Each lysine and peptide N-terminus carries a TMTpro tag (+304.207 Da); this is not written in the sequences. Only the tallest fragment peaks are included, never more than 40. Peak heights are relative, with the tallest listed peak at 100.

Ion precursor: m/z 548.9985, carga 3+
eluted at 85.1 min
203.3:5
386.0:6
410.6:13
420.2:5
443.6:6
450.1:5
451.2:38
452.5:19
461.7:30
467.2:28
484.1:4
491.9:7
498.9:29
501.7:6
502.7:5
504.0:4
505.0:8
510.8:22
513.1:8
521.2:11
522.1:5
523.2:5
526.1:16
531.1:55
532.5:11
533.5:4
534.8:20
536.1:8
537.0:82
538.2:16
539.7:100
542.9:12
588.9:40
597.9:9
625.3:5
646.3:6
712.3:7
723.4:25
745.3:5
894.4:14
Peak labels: 410.6 b5++, 451.2 y1, 461.7 y6++, 467.2 b6++, 501.7 b7-H2O++, 510.8 b7++, 521.2 b2-H2O or y2-NH3, 538.2 y2, 542.9 parent-H2O+++, 588.9 b9-H2O++, 597.9 b9++, 625.3 y3, 712.3 y4, 723.4 b4
Suggested sequence: SFLAPISSSK 99%
Modified residues: only the fixed ones
Share of listed intensity explained: 37%
Bond coverage: 6 of 9
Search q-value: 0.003
Measured neutral mass: 1643.974 Da
Cleavage: one end was not made by the enzyme
Order taken from the database: S1-A4

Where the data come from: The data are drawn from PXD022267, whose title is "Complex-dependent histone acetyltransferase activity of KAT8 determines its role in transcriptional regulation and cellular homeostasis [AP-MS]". Species of origin: Homo sapiens. Conditions of this sample: strain: THP-1; material: cells, anti-FLAG immunoprecipitate; treatment: anti-FLAG pull-down; mixed bait: parental, FLAG-KANSL2, FLAG-KANSL3, FLAG-KAT8. Proteolytic enzyme: trypsin. Instrument: Orbitrap Fusion Lumos, CID. Low-resolution MS/MS; allow 0.5 m/z on fragment masses.